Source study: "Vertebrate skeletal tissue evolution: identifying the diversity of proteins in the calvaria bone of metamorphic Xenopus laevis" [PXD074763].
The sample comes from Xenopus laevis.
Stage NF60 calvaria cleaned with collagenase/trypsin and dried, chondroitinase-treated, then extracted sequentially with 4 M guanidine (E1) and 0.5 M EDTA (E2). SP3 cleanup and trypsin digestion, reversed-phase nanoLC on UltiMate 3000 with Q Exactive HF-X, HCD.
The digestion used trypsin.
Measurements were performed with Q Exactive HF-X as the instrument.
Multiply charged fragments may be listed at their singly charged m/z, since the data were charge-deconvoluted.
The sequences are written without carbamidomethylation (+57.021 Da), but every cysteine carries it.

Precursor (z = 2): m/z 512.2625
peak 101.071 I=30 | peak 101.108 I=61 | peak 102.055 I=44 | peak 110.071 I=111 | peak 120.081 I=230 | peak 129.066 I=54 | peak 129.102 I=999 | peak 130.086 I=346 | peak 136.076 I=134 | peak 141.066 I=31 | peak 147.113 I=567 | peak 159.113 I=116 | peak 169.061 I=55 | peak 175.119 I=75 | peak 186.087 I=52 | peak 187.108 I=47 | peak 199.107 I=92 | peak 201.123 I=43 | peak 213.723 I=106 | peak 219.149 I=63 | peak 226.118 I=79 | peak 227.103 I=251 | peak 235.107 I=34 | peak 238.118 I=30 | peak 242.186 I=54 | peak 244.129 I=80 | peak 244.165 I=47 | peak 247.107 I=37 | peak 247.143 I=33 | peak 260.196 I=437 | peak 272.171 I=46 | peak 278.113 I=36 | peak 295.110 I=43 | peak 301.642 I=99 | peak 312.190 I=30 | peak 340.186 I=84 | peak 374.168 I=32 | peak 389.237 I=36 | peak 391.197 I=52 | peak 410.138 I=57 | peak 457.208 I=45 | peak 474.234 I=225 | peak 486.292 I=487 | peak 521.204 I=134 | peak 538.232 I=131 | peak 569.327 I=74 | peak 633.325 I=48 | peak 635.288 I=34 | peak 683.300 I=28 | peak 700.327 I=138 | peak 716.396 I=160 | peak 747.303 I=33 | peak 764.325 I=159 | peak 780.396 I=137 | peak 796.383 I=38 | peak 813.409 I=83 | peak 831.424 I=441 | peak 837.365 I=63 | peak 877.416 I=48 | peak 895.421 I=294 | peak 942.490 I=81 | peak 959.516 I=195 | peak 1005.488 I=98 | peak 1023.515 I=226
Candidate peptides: {"KDFM(+15.99)PEIK": 0.99}
Modifications: oxidation on M4
Mass error: -0.2 ppm
Measured neutral mass: 1022.510 Da
Order not fixed by the main ion series: none
Peak identities:
mz,ion
101.108,a1
102.055,imm E
120.081,imm F
129.102,y1-H2O
130.086,y1-NH3
147.113,y1
226.118,b2-H2O
227.103,b2-NH3
242.186,y2-H2O
244.129,b2
260.196,y2
295.110,int. FM(+15.99)
340.186,int. PEI
374.168,b3-NH3
389.237,y3
391.197,b3
410.138,int. DFM(+15.99)
474.234,b4-CH4SO
486.292,y4
521.204,b4-NH3
538.232,b4
569.327,y5-CH4SO
633.325,y5
635.288,b5
700.327,b6-CH4SO
716.396,y6-CH4SO
747.303,b6-NH3
764.325,b6
780.396,y6
813.409,b7-CH4SO
831.424,y7-CH4SO
877.416,b7
895.421,y7
1023.515,prec